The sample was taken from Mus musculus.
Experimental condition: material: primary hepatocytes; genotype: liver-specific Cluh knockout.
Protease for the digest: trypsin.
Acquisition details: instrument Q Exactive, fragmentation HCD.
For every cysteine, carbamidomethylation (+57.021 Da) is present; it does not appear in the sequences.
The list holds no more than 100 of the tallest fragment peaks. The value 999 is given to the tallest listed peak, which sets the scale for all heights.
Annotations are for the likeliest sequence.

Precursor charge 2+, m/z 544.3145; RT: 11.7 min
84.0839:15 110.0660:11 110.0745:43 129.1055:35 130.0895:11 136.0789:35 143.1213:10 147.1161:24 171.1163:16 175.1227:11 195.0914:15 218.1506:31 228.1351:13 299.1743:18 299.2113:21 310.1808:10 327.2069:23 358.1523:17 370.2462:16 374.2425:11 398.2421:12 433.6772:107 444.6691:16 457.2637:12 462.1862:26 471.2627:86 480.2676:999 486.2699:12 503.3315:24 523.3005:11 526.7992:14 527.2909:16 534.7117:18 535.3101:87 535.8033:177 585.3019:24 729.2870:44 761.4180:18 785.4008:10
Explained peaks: 503.3315 (y4), 761.4180 (y6 +EE), 585.3019 (b5), 471.2627 (b8 2+ +SLR), 486.2699 (y8-NH3 2+), 535.3101 (parent-H2O 2+), 535.8033 (parent-NH3 2+)
Sequence: VAREESLRK 99%
Chemical formula: C45H82N16O15 | Share of listed intensity explained: 20% | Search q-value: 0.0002 | Source protein: Mitochondrial dicarboxylate carrier (Slc25a10, Q9QZD8) | Protein positions: 150-158 | Neutral mass: 1086.614 Da | Residues the ladder does not order: V1-R3, S6-R8